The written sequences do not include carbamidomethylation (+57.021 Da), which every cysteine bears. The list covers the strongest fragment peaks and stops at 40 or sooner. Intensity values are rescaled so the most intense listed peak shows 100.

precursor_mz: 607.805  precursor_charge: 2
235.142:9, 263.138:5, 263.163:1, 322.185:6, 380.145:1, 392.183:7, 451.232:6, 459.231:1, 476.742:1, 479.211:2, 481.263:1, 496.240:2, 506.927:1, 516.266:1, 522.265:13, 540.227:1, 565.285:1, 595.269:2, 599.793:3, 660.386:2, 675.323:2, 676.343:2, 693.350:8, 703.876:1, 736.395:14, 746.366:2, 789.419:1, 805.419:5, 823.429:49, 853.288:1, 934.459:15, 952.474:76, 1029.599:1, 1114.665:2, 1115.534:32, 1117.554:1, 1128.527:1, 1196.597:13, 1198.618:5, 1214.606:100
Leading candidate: VYESK[hydroxyisobutyryl]AEFR
How sure: 90%
Modifications: hydroxyisobutyrylation on K5
Molecular formula: C55H83N13O18
Calculated mass: 1213.5979 Da
Share of listed intensity explained: 88%
Backbone bonds with an ion: 7 of 8
From protein: Clustered mitochondria protein homolog (Cluh, Q5SW19)
Protein positions: 1157-1165
Observed mass: 1213.595 Da
Fragment annotation: 235.14 a2; 263.14 b2; 322.19 y2; 380.15 YES internal; 392.18 b3; 451.23 y3; 476.74 y7 2+; 479.21 b4; 522.27 y4; 675.32 b5-H2O; 693.35 b5; 736.40 y5; 746.37 b6-H2O; 805.42 y6-H2O; 823.43 y6; 934.46 y7-H2O; 952.47 y7; 1115.53 y8; 1214.61 parent

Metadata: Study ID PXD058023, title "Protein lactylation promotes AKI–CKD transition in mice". The sample material stems from Mus musculus. Recorded for this sample: material: kidney. Digestion was done with trypsin. Acquisition instrument: timsTOF Pro. Peaks come from MaxQuant's processed lists, in which most multiply charged fragments are given as 1+.